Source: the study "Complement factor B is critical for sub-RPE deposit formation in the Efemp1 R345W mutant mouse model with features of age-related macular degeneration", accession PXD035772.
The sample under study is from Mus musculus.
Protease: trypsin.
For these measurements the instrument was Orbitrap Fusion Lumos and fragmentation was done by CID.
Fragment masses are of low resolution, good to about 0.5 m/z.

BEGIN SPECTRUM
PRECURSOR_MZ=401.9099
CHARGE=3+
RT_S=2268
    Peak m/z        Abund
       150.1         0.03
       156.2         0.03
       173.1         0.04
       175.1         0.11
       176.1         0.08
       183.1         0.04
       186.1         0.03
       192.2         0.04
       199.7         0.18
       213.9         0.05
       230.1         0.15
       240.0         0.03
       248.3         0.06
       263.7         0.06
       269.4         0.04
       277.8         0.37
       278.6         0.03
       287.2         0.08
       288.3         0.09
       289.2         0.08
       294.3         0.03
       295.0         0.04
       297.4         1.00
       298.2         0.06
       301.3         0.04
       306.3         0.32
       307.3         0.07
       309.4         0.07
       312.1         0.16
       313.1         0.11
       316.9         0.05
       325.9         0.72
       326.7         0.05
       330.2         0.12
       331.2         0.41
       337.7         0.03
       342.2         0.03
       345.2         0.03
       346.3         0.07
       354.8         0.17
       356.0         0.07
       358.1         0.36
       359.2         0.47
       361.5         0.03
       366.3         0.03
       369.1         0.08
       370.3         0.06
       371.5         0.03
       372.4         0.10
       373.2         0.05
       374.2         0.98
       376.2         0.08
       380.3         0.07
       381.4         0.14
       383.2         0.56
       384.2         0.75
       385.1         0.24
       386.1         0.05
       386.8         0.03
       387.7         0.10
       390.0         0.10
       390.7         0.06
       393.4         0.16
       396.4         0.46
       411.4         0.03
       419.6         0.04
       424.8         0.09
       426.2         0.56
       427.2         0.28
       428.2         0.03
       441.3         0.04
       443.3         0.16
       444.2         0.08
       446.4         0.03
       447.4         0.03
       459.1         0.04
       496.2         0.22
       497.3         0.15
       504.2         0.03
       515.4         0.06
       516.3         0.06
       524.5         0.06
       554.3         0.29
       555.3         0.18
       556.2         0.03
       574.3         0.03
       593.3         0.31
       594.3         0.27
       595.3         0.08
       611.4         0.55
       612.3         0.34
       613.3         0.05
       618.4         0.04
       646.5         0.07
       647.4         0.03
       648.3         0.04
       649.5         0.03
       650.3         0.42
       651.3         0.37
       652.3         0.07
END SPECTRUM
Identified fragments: 175.1 y1 +R | 312.1 y2 +H | 383.2 y3 +A | 496.2 y4 +L | 593.3 y5 +P | 297.4 y5^2 | 650.3 y6 +G | 325.9 y6^2 | 426.2 b2 +[TMT6plex]-PV | 554.3 b3 +Q | 611.4 b4 +G | 306.3 b4^2 | 354.8 b5^2 +P
Potential peptides:
- [TMT6plex]-PVQGPLAHR (probable, 90%)
- [TMT6plex]-GPGLPQHLR (unlikely, 5%)
Modified residues: a TMT 6/10/11-plex tag on the N-terminus | Calculated mass: 1202.7087 Da | Backbone bonds with an ion: 7 of 8 | Neutral mass: 1202.708 Da | Order taken from the database: P1-V2